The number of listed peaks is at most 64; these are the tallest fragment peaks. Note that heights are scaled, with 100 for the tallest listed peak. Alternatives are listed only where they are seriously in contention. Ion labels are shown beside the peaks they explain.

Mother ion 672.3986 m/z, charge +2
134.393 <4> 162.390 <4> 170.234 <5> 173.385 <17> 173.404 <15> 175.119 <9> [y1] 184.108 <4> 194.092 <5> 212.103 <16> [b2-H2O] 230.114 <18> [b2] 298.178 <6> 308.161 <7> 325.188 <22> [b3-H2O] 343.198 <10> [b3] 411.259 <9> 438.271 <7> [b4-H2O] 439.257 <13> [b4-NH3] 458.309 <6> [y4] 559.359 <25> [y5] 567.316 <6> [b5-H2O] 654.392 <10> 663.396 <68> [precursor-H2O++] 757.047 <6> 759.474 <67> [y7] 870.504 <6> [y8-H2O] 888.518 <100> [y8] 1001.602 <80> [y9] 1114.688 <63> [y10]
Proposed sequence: QTIIESLTAIVR - firm, 99%
Chemical formula: C59H106N16O19
Backbone bonds with an ion: 7 of 11
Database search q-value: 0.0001
Protein match: Delta-aminolevulinic acid dehydratase (hemB, A0A0D8FWJ4)
Residues: 295-306

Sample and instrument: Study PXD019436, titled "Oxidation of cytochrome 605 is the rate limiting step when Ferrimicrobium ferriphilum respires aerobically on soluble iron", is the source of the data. Taxon: Ferrimicrobium acidiphilum DSM 19497. Sample conditions: run type: fraction series; strain: DSM 19497; material: cells; fraction: basic reverse phase fraction 05. Proteins were proteolysed with trypsin. Instrument = Orbitrap Fusion; fragmentation = HCD.